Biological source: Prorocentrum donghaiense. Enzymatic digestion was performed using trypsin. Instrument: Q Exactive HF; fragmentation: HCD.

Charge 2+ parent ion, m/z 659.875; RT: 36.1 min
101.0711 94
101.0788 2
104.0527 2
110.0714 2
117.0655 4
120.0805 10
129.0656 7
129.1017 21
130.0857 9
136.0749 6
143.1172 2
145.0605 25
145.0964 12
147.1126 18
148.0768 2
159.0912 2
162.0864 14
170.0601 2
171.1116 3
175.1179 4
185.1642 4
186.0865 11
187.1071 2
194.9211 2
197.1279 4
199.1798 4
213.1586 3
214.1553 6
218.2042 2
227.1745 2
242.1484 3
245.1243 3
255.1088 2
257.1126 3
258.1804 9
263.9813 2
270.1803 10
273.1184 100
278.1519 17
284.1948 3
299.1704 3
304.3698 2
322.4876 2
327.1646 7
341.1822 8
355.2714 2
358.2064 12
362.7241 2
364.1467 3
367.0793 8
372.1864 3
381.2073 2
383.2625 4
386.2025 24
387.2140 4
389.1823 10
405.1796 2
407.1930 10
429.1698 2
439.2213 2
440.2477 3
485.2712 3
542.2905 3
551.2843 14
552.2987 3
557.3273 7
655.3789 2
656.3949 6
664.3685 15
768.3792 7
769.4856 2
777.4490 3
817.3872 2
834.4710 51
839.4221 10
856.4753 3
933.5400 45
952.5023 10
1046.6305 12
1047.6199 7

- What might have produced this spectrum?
  1. SGQIVGILKEM(+15.99)K (confidence 0.99)

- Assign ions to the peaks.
  y1 147.11, y4 551.28, y5 664.37, y6 777.45, y7 834.47, y8 933.54, y9 1046.63, b2 145.06, b3 273.12, b4 386.20, b5 485.27, b6 542.29, b7 655.38, y1-H2O 129.10, y1-NH3 130.09, y3-H2O 405.18, b3-H2O 255.11, a2 117.07, a3 245.12, a4 358.21, int(GI-CO) 143.12, int(GI) 171.11, int(IV-CO) 185.16, int(GQ) 186.09, int(IL-CO) 199.18, int(IV) 213.16, int(QI-CO) 214.16, int(IL) 227.17, int(QI) 242.15, int(IVG) 270.18, int(GIL) 284.19, int(GQI) 299.17, int(ILK) 355.27, int(IVGI) 383.26, Imm-Q 101.07, Imm-M 104.05

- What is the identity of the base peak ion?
  It is b3 at m/z 273.1184: the first 3 residues (SGQ), charge 1+.

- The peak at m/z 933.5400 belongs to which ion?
  That peak, m/z 933.5400, is y8: the last 8 residues (VGILKEMK), charge 1+.

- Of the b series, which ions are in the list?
  b2, b3, b4, b5, b6 and b7.